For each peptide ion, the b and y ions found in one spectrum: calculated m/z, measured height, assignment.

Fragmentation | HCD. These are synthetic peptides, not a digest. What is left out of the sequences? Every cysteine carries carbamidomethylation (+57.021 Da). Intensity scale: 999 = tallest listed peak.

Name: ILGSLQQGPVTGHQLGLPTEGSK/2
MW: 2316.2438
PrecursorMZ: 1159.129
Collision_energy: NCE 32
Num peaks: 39
147.113 20 y1
227.175 70 b2
234.145 30 y2
284.197 40 b3
291.166 170 y3
371.229 150 b4
420.209 120 y4
484.313 70 b5
521.257 60 y5
612.372 60 b6
618.309 999 y6
731.393 100 y7
740.430 80 b7
760.907 10 y15^2+
788.415 250 y8
789.418 130 y16^2+
797.452 50 b8
853.447 20 y17^2+
901.499 150 y9
917.476 30 y18^2+
974.018 40 y19^2+
993.573 10 b10
1017.534 20 y20^2+
1029.557 100 y10
1046.045 90 y21^2+
1102.587 50 y22^2+
1166.616 70 y11
1223.638 130 y12
1288.701 70 b13
1324.686 120 y13
1416.759 70 b14
1423.754 20 y14
1520.807 140 y15
1529.844 50 b15
1577.828 250 y16
1586.865 60 b16
1699.949 150 b17
1705.887 40 y17
1833.945 20 y18

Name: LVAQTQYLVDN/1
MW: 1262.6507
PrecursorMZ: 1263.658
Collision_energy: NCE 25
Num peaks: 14
213.160 70 b2
284.197 40 b3
412.255 160 b4
460.240 60 y4
513.303 210 b5
641.362 460 b6
751.362 130 y6
804.425 999 b7
852.410 80 y7
917.509 889 b8
980.468 60 y8
1016.578 599 b9
1051.505 70 y9
1131.604 220 b10

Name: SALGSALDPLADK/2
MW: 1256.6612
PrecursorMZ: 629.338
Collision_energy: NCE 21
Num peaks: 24
147.113 30 y1
159.076 212 b2
262.140 91 y2
272.160 348 b3
329.182 197 b4
333.177 61 y3
416.214 121 b5
465.251 30 y9^2+
487.251 166 b6
493.761 30 y10^2+
543.314 303 y5
550.303 999 y11^2+
585.822 45 y12^2+
600.335 121 b7
658.341 379 y6
715.362 106 b8
771.425 469 y7
842.462 348 y8
925.499 30 b10
929.494 303 y9
986.515 833 y10
996.536 61 b11
1099.599 106 y11
1111.563 15 b12

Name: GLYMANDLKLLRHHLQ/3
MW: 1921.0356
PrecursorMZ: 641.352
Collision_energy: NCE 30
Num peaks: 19
147.076 480 y1
171.113 190 b2
260.160 80 y2
334.176 310 b3
397.219 80 y3
522.825 20 y8^2+
534.278 170 y4
579.367 120 y9^2+
636.880 80 y10^2+
693.902 250 y11^2+
694.890 50 b12^2+
729.420 939 y12^2+
794.941 999 y13^2+
831.948 60 b14^2+
876.472 809 y14^2+
888.491 50 b15^2+
916.548 100 y7
1044.642 40 y8
1157.727 20 y9

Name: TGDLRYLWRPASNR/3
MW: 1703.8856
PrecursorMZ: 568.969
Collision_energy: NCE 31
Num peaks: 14
159.076 87 b2
175.119 174 y1
272.646 174 y5^2+
274.103 87 b3
376.194 43 y3
443.736 87 y7^2+
447.231 87 y4
543.289 87 b5
544.284 999 y5
581.312 565 b9^2+
581.809 565 y9^2+
765.894 434 b13^2+
819.436 174 b7
1005.515 87 b8

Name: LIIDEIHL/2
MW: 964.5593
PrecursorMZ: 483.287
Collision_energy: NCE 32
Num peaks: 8
132.102 80 y1
227.175 330 b2
269.161 999 y2
382.245 130 y3
511.287 80 y4
626.314 370 y5
739.398 839 y6
852.483 130 y7

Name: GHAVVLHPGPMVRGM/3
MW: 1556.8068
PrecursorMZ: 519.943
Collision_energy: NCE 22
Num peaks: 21
150.058 50 y1
195.088 330 b2
266.125 130 b3
345.675 50 y6^2+
357.706 250 b7^2+
365.193 40 b4
406.232 30 b8^2+
422.712 999 y8^2+
434.743 110 b9^2+
464.262 30 b5
491.241 50 y9^2+
547.784 40 y10^2+
577.346 100 b6
593.290 10 y5
597.318 100 y11^2+
646.852 260 y12^2+
682.370 749 y13^2+
690.343 90 y6
714.405 270 b7
747.364 60 y7
844.417 210 y8

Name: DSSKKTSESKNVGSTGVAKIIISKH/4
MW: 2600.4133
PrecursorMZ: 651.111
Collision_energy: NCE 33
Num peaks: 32
156.077 999 y1
203.066 30 b2
284.172 20 y2
355.732 20 y6^2+
371.204 90 y3
419.779 30 y7^2+
455.298 20 y8^2+
484.288 70 y4
539.772 150 b10^2+
546.288 40 b5
596.794 80 b11^2+
597.372 100 y5
631.329 40 b19^3+
646.328 80 b12^2+
655.893 160 y13^2+
669.023 50 b20^3+
674.839 40 b13^2+
705.427 60 y14^2+
706.718 20 b21^3+
710.456 90 y6
718.355 20 b14^2+
762.449 90 y15^2+
768.879 20 b15^2+
797.389 80 b16^2+
816.122 60 b24^3+
846.924 60 b17^2+
863.411 40 b8
882.442 80 b18^2+
909.588 20 y8
946.490 20 b19^2+
950.443 20 b9
1003.032 20 b20^2+

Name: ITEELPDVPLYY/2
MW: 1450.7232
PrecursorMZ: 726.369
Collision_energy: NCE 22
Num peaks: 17
182.081 290 y1
215.139 40 b2
344.182 20 b3
345.145 649 y2
458.229 20 y3
473.224 400 b4
555.281 999 y4
586.308 440 b5
654.350 40 y5
683.361 40 b6
798.388 50 b7
866.429 879 y7
897.456 829 b8
979.513 40 y8
994.509 80 b9
1107.593 769 b10
1270.656 160 b11

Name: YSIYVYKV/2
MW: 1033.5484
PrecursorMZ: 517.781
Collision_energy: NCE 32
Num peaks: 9
118.086 240 y1
246.181 719 y2
251.103 999 b2
364.187 260 b3
409.245 709 y3
508.313 380 y4
671.376 829 y5
784.460 559 y6
871.492 230 y7

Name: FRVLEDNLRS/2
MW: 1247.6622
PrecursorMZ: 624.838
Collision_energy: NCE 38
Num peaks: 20
106.050 40 y1
262.151 122 y2
304.177 351 b2
380.703 40 b6^2+
403.245 95 b3
437.725 40 b7^2+
473.254 13 y8^2+
489.278 945 y4
494.267 27 b8^2+
516.329 149 b4
551.304 108 y9^2+
572.317 364 b9^2+
604.305 310 y5
645.372 283 b5
733.348 364 y6
760.399 999 b6
846.432 540 y7
874.442 621 b7
945.500 688 y8
987.526 149 b8

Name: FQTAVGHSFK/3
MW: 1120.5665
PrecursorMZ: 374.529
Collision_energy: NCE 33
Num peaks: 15
147.113 390 y1
259.640 140 y4^2+
276.134 160 b2
288.150 100 y5^2+
294.181 190 y2
337.685 160 y6^2+
373.203 60 y7^2+
381.213 450 y3
423.727 30 y8^2+
448.219 50 b4
518.272 200 y4
575.294 999 y5
674.362 509 y6
745.399 260 y7
846.447 40 y8